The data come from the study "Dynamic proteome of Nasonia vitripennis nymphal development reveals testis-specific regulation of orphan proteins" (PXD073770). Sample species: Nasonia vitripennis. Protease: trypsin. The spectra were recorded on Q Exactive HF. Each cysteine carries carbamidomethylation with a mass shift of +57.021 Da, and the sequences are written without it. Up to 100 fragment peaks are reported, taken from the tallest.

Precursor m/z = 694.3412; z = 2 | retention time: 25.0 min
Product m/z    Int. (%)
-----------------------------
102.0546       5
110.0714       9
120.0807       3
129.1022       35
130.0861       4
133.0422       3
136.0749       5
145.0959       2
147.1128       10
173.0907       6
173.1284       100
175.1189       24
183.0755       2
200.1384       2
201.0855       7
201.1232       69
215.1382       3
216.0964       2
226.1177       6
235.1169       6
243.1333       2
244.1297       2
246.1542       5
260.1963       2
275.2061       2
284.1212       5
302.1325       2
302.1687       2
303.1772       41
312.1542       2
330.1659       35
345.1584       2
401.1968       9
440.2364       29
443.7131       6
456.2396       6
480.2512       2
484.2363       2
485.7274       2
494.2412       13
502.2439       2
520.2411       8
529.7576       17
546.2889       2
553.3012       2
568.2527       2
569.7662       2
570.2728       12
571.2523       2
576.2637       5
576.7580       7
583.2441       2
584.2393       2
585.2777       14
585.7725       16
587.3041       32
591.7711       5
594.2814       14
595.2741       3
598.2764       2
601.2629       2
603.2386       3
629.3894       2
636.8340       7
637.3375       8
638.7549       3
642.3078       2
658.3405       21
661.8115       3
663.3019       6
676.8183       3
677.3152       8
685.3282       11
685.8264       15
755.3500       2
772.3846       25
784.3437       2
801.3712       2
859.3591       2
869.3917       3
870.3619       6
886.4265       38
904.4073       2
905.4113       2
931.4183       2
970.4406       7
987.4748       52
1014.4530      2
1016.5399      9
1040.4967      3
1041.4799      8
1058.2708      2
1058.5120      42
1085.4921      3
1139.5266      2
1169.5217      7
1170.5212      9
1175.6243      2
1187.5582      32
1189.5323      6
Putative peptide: SLEATNNAFHGAR
Posterior probability: 0.99
Formula: C58H90N20O20; Precursor mass error: +2.8 ppm; Matched intensity: 77%; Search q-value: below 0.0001; Neutral mass: 1386.668 Da
Peak identities: immonium E at 102.0546; immonium H at 110.0714; immonium F at 120.0807; int. AT-CO at 145.0959; int. AT at 173.0907; a2 at 173.1284; y1 at 175.1189; int. EA-H2O at 183.0755; int. EA at 201.0855; b2 at 201.1232; int. LE-CO at 215.1382; int. TN at 216.0964; int. LE at 243.1333; y2 at 246.1542; int. EAT-H2O at 284.1212; int. EAT at 302.1325; a3 at 302.1687; y3 at 303.1772; b3-H2O at 312.1542; b3 at 330.1659; y4 at 440.2364; y8++ at 443.7131; b5-H2O at 484.2363; y9-NH3++ at 485.7274; y9++ at 494.2412; y10++ at 529.7576; y5-NH3 at 570.2728; y11-H2O++ at 585.2777; y11-NH3++ at 585.7725; y5 at 587.3041; y11++ at 594.2814; b6-H2O at 598.2764; y12-NH3++ at 642.3078; y6 at 658.3405; parent-H2O++ at 685.3282; parent-NH3++ at 685.8264; y7 at 772.3846; b8-NH3 at 784.3437; b8 at 801.3712; y8 at 886.4265; b9-NH3 at 931.4183; y9-NH3 at 970.4406; y9 at 987.4748; y10-H2O at 1040.4967; y10-NH3 at 1041.4799; y10 at 1058.5120; b10 at 1085.4921; y11-NH3 at 1170.5212; y11 at 1187.5582